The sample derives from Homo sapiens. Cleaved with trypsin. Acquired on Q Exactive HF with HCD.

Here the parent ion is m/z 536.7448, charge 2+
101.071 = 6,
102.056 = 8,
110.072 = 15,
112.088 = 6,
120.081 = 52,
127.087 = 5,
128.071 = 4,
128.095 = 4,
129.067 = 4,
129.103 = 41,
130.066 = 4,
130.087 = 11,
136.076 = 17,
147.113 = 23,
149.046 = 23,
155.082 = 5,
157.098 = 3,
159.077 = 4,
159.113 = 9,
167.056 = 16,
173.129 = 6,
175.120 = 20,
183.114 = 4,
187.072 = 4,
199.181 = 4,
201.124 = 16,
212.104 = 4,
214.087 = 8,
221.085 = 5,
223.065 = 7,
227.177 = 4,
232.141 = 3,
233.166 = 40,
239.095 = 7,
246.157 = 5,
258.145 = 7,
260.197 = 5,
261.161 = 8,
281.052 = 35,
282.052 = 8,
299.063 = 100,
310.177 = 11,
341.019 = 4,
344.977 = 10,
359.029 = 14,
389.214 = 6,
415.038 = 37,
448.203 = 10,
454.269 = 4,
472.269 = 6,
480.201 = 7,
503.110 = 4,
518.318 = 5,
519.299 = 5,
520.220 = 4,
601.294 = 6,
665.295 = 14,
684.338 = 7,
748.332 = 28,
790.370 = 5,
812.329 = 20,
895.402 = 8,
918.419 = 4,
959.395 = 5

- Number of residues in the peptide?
  The peptide has 8 residues.

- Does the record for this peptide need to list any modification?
  Yes. The peptide carries the following: oxidation on M3 and oxidation on M5.

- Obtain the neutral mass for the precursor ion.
  Multiplying (m/z − 1.00728) by 2 gives a neutral mass of 1071.475 Da.

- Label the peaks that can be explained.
  101.071 -> immonium Q | 102.056 -> immonium E | 120.081 -> immonium F | 129.103 -> y1-18 | 130.087 -> y1-17 | 147.113 -> y1 | 233.166 -> a2 | 258.145 -> y2-17 | 261.161 -> b2 | 389.214 -> y3 | 448.203 -> y7-64^2 | 480.201 -> y7^2 | 601.294 -> y5-64 | 665.295 -> y5 | 748.332 -> y6-64 | 812.329 -> y6 | 895.402 -> y7-64 | 959.395 -> y7

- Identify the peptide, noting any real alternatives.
  1. LFM(ox)EM(ox)NQK - 99%

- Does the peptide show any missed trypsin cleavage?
  None present.